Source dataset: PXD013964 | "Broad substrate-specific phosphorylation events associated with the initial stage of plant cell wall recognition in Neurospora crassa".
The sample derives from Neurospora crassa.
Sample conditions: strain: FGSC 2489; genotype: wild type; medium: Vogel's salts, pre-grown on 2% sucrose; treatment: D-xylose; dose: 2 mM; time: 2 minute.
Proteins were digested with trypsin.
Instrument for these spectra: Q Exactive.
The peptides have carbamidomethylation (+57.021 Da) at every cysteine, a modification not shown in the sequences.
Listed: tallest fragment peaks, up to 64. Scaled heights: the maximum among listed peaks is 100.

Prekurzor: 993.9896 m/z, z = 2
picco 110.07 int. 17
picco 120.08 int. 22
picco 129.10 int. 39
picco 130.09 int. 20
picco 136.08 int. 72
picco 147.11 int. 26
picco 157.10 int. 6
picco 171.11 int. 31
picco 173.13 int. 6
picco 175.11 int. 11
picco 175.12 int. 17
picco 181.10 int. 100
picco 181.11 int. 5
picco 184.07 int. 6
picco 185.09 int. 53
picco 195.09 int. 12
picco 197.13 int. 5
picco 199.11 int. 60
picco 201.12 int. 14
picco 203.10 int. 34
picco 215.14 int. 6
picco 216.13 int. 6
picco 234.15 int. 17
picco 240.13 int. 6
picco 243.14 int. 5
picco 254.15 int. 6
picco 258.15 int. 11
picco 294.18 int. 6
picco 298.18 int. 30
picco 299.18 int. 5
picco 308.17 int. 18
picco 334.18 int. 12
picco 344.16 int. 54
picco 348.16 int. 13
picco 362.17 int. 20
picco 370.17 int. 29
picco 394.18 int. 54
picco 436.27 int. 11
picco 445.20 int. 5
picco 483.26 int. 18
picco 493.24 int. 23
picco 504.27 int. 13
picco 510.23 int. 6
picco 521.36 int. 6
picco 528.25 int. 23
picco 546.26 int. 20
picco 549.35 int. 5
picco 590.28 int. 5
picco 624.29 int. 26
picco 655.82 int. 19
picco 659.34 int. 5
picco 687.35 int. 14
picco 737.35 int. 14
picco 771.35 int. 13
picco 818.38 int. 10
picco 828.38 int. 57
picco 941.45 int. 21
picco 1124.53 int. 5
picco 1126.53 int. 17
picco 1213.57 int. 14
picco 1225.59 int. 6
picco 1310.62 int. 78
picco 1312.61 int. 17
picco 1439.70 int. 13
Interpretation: TTIPTYPSGQIGFMVCSK (99%)
Modifications: only the fixed ones
Molecular formula: C88H139N21O27S2
Theoretical neutral mass: 1985.9591 Da
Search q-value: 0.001
Specificity: one end was not made by the enzyme
Assignments:
imm F: 120.08
y1-H2O: 129.10
y1-NH3: 130.09
imm Y: 136.08
y1: 147.11
IG internal: 171.11
a2: 175.11
PT-H2O internal: 181.10
b2-H2O: 185.09
TI-H2O internal: 197.13
PT internal: 199.11
b2: 203.10
TI internal: 215.14
y2-H2O: 216.13
y2: 234.15
b3-H2O: 298.18
PTY-H2O internal: 344.16
YPS internal: 348.16
PTY internal: 362.17
PSGQ internal: 370.17
y3: 394.18
PSGQI internal: 483.26
y4: 493.24
PTYPS internal: 546.26
y5: 624.29
y12(2+): 655.82
b6-H2O: 659.34
y13(2+): 737.35
y6: 771.35
y7: 828.38
y8: 941.45
y10: 1126.53
y11: 1213.57
y12: 1310.62